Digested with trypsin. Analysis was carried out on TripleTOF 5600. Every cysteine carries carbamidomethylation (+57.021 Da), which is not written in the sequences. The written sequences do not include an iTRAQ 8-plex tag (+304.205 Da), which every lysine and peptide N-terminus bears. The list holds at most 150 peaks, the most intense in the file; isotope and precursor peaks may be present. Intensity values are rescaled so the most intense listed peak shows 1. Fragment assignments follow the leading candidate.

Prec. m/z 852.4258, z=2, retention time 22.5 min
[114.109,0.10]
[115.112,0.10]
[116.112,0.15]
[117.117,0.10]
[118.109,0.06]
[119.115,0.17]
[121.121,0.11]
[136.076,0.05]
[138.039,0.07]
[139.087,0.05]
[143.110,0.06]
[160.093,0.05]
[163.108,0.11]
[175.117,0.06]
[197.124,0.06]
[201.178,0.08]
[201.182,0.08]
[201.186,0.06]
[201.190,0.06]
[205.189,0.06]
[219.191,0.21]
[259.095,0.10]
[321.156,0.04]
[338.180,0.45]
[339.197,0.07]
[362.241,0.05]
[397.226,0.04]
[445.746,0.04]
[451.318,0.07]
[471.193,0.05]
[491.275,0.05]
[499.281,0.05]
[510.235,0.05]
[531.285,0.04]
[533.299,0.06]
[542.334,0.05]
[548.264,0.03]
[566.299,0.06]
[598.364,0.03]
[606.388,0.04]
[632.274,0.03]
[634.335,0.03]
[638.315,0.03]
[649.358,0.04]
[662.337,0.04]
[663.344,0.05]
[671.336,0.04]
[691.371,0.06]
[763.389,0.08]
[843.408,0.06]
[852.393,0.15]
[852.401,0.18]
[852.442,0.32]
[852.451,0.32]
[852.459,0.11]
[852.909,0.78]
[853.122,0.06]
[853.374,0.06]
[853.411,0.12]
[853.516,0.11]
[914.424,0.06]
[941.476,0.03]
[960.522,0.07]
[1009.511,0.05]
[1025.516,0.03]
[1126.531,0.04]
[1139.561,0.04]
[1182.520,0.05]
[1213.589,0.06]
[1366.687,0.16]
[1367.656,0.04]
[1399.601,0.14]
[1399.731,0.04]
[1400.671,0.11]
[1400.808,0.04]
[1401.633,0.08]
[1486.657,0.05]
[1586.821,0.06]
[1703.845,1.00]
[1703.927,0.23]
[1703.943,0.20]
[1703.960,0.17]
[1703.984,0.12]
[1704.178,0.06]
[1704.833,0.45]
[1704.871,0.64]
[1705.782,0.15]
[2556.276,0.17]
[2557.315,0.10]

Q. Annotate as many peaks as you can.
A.
175.117 → y1 +R
338.180 → y2 +Y
566.299 → y4 +LD
941.476 → y7 +FVE
1213.589 → y11
362.241 → b1 +G
491.275 → b2 +E
662.337 → b5 +GGG
763.389 → b6 +T
1009.511 → b8 +FV
1366.687 → b11 +ELD
321.156 → y2-17
1703.845 → precursor
136.076 → imm. Y
114.109 → reporter ion
115.112 → reporter ion
116.112 → reporter ion
117.117 → reporter ion
118.109 → reporter ion
119.115 → reporter ion
121.121 → reporter ion

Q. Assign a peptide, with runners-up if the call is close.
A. GEGGGTFVELDYR
Estimated probability: 99%
Alternatives: none

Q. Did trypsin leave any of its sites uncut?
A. None.

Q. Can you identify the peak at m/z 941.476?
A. The peak at m/z 941.476 is assigned to y7, which represents the last 7 residues (FVELDYR), charge 1+.

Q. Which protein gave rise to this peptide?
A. DNA polymerase alpha subunit B (Ahy_B10g101636, A0A444X037), residues 593 to 605; the same sequence is also encoded elsewhere (other genes: 1).

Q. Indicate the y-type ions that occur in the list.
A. y1, y2, y4, y7 and y11.